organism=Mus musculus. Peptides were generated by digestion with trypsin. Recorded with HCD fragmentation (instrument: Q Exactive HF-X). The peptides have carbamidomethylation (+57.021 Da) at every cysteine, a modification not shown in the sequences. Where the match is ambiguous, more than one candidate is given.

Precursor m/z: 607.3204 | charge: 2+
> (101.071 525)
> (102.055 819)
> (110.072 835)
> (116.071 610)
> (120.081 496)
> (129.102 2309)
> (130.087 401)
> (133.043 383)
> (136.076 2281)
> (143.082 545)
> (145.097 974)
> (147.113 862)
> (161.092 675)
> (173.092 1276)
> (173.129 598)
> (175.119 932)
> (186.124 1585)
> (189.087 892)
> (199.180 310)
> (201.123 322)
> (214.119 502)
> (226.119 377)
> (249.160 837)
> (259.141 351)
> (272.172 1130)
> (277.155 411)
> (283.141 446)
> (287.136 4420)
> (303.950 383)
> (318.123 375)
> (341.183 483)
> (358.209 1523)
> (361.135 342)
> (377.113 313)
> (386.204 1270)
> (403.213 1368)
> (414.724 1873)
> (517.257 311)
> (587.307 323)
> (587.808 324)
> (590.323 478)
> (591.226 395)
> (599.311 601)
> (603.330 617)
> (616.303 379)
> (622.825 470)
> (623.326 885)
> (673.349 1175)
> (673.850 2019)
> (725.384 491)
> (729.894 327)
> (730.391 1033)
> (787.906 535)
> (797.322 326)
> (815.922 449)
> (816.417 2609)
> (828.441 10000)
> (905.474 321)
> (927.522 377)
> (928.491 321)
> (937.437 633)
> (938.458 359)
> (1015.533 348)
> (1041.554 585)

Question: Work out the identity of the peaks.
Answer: y1 = 175.119; y3 = 403.213; y5 = 603.330; y7 = 828.441; y7(2+) = 414.724; y9 = 1041.554; b2 = 173.092; b3 = 287.136; b4 = 386.204; a2 = 145.097; a3 = 259.141; a4 = 358.209; immonium Q = 101.071

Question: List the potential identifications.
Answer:
1. TANVPQTVPMR (99%)

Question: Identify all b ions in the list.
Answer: b2, b3 and b4.